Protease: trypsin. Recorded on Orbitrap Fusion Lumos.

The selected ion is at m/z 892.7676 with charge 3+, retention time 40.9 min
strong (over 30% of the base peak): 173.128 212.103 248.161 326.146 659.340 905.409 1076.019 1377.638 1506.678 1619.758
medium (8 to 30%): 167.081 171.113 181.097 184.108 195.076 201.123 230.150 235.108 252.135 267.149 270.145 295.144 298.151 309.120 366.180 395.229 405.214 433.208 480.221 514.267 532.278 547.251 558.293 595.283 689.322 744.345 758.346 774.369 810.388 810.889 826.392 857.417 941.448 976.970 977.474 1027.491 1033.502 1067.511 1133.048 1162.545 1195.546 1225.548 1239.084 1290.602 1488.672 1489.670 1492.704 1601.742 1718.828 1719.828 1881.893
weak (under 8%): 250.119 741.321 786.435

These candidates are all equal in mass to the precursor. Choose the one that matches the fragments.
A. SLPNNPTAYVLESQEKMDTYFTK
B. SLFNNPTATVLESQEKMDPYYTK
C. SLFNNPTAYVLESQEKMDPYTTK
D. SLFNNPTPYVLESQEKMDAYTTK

Candidate A.

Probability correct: 0.99
Peaks accounted for: 173.128 -> a2 | 184.108 -> int. PN-28 | 201.123 -> b2 | 212.103 -> int. PN | 230.150 -> y2-18 | 235.108 -> int. AY | 248.161 -> y2 | 252.135 -> int. PTA-18 | 270.145 -> int. PTA | 326.146 -> int. PNN | 395.229 -> y3 | 433.208 -> int. PTAY | 532.278 -> int. PTAYV | 558.293 -> y4 | 595.283 -> int. PNNPTA | 659.340 -> y5 | 689.322 -> y11(2+) | 774.369 -> y6 | 810.388 -> y13(2+) | 810.889 -> y13(2+) M+1 | 905.409 -> y7 | 941.448 -> y15(2+) | 976.970 -> y16(2+) | 977.474 -> y16(2+) M+1 | 1027.491 -> y17(2+) | 1033.502 -> y8 | 1067.511 -> y18-17(2+) | 1076.019 -> y18(2+) | 1133.048 -> y19(2+) | 1162.545 -> y9 | 1290.602 -> y10 | 1377.638 -> y11 | 1488.672 -> y12-18 | 1489.670 -> y12-18 M+1 | 1506.678 -> y12 | 1601.742 -> y13-18 | 1619.758 -> y13 | 1718.828 -> y14 | 1719.828 -> y14 M+1 | 1881.893 -> y15